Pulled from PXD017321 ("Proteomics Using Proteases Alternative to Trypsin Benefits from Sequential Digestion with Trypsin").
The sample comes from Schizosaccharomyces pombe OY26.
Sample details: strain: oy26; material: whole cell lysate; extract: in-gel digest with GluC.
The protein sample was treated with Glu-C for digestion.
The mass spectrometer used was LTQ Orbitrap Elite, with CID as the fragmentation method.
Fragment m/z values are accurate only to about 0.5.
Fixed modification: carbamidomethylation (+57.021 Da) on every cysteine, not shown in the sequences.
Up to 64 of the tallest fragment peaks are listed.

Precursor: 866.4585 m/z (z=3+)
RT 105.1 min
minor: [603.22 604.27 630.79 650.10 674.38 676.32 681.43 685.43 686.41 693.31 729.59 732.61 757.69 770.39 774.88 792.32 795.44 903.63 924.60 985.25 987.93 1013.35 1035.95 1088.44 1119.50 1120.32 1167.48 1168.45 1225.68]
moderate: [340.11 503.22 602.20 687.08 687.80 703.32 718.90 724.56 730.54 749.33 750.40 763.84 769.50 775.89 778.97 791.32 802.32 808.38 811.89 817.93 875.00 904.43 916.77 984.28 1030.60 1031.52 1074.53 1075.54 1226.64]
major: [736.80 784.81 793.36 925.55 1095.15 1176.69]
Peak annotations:
749.33  y6
1013.35  y8 +YT
676.32  b5
791.32  b6 +D
904.43  b7 +I
1074.53  b9 +GI
602.20  b10 2+ +K
687.08  b12 2+ +GL
736.80  b13 2+ +V
793.36  b14 2+ +L
1030.60  b18 2+
687.80  b18 3+
784.81  b20 3+ or b14-NH3 2+
792.32  b6 iso1
1075.54  b9 iso1
Sequences that fit:
1. [Acetyl]-SFDRKDIGIKGLVLYTPNQYVE (prob. 99%)
PTMs: acetylation on the N-terminus; Error: -0.0 ppm; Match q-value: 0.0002; Organism: Schizosaccharomyces pombe; Measured neutral mass: 2596.354 Da; Order not shown by the fragments: S1-K5, G8-I9, G11-L12, Y15-T16, P17-N18, Q19-E22